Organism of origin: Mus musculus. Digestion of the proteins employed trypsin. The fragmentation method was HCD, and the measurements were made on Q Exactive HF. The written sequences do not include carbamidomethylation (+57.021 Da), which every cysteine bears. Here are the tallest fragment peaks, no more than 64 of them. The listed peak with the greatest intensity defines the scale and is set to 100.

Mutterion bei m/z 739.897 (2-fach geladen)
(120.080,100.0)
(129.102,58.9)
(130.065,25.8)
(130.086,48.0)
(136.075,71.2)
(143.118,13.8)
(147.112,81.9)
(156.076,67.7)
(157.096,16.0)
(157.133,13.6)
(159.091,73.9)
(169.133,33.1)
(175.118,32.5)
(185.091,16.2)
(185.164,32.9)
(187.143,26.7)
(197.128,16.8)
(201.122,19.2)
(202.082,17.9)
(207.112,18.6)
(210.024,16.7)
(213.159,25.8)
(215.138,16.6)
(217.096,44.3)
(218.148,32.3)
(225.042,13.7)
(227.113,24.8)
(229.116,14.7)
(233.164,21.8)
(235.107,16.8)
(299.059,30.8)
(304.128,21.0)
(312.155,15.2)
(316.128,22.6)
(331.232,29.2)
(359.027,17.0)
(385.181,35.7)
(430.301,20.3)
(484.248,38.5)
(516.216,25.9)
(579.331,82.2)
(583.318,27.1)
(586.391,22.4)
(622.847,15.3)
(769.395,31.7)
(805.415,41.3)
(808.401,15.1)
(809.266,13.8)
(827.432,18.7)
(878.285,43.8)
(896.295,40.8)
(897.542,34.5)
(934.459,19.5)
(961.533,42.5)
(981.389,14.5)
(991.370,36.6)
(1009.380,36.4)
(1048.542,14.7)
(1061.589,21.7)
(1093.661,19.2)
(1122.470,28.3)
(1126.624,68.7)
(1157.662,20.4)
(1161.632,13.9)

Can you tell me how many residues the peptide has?
A total of 14 residues.

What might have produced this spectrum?
FSSPVDM(+15.99)LGVVLAK [secure]

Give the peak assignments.
ion	m/z
imm F	120.080
y1-H2O	129.102
y1-NH3	130.086
y1	147.112
y2-NH3	201.122
a2	207.112
b2-H2O	217.096
y2	218.148
b2	235.107
b3-H2O	304.128
internal PVD	312.155
y3	331.232
y4	430.301
y11 2+	579.331
y6	586.391
y12 2+	622.847
y9-CH4SO	897.542
y9	961.533
y11-CH4SO	1093.661
y11	1157.662

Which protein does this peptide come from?
Nebulin (Neb, A0A571BF58), residues 4053 to 4066.

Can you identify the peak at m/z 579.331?
The ion y11 2+ gives the peak at m/z 579.331; it corresponds to the last 11 residues (PVDMLGVVLAK), charge 2+.

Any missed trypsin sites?
None present.